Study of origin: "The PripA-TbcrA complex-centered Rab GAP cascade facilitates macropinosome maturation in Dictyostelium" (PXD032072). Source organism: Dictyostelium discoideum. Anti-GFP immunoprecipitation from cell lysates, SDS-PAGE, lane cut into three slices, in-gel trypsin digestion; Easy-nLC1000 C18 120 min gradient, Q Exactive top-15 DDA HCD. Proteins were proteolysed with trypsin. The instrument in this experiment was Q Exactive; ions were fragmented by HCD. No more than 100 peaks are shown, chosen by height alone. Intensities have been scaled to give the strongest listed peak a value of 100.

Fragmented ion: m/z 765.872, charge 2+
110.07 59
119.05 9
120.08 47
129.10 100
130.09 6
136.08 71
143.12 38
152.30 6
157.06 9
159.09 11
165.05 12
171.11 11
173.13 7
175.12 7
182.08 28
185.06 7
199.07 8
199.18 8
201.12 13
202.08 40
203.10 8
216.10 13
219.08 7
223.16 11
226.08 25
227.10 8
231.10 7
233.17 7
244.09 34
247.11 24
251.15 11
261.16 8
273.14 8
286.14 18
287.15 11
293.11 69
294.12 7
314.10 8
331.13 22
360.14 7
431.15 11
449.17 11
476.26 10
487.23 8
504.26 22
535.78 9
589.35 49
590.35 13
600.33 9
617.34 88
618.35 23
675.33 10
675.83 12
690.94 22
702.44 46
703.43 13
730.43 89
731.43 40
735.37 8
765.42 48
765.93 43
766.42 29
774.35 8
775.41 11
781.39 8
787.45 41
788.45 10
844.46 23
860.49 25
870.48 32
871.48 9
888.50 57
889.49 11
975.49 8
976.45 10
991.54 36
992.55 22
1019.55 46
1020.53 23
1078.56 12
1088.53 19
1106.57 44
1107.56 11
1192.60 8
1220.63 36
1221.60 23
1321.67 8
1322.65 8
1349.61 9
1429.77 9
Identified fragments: 730.43 b6 | 617.34 b5 | 136.08 Y immonium | 293.11 y2-H2O | 888.50 b8 | 589.35 a5 | 120.08 F immonium | 702.44 a6 | 1019.55 b9 | 1106.57 b10 | 787.45 b7 | 731.43 b6 M+1 | 202.08 int(SN) | 143.12 int(IG-CO) | 991.54 a9 | 1220.63 b11 | 244.09 int(NE) | 870.48 b8-H2O | 182.08 y1 | 226.08 int(NE-H2O) | 618.35 b5 M+1 | 992.55 a9 M+1 | 504.26 b4 | 331.13 int(SNE) | 590.35 a5 M+1 | 216.10 int(NE-CO) | 171.11 int(IG) | 287.15 b2-NH3 | 476.26 a4 | 788.45 b7 M+1 | 675.33 b12 2+ | 871.48 b8-H2O M+1 | 487.23 b4-NH3 | 294.12 y2-H2O M+1 | 219.08 int(MS)
Ranking:
#1 FREAIIGTMSNEY, probability 0.99
Calculated monoisotopic mass: 1529.7184 Da
Cleavages seen: 9 of 12
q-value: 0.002
From protein: PH domain-containing protein DDB_G0275795 (DDB_G0275795, Q1ZXL0)
Position in protein: 730-742
Organism: Dictyostelium discoideum
Observed mass: 1529.729 Da